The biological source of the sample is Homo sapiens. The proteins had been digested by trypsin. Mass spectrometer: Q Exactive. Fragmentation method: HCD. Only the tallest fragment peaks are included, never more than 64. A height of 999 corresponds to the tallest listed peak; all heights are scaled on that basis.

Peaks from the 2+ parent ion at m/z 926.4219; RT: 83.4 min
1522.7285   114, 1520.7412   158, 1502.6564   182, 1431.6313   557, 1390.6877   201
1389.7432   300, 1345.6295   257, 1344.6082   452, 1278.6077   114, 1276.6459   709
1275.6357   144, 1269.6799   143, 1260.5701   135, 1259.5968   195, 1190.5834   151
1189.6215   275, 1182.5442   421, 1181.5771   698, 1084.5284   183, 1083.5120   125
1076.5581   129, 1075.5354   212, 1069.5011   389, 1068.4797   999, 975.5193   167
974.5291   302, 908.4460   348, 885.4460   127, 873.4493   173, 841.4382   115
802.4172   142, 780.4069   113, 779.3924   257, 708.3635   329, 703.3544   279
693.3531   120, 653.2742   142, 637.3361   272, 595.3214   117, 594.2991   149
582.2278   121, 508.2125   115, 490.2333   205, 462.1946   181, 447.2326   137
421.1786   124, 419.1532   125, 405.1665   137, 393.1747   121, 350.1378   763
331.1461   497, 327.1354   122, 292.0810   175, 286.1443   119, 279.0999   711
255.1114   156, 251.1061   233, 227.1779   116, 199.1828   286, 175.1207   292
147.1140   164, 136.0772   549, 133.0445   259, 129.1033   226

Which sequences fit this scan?
YDAASYIC[Carbamidomethyl]EAAFDEVK - confident

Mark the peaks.
147.1140 is y1 | 637.3361 is y5 | 708.3635 is y6 | 779.3924 is y7 | 908.4460 is y8 | 1068.4797 is y9 | 1181.5771 is y10 | 1344.6082 is y11 | 1431.6313 is y12 | 1502.6564 is y13 | 279.0999 is b2 | 350.1378 is b3 | 421.1786 is b4 | 508.2125 is b5 | 129.1033 is y1-H2O | 653.2742 is b6-H2O | 251.1061 is a2 | 133.0445 is C(cam) immonium | 136.0772 is Y immonium

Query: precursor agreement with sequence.
m/z (calc) = 926.4089; error = +14.0 ppm.

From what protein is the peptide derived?
Lamina-associated polypeptide 2, isoform alpha (TMPO, P42166), residues 622 to 637.

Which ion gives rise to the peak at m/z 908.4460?
m/z 908.4460 is identified as y8, representing the last 8 residues (EAAFDEVK), charge 1+.

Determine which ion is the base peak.
The peak at m/z 1068.4797 belongs to y9, i.e. the last 9 residues (CEAAFDEVK), charge 1+.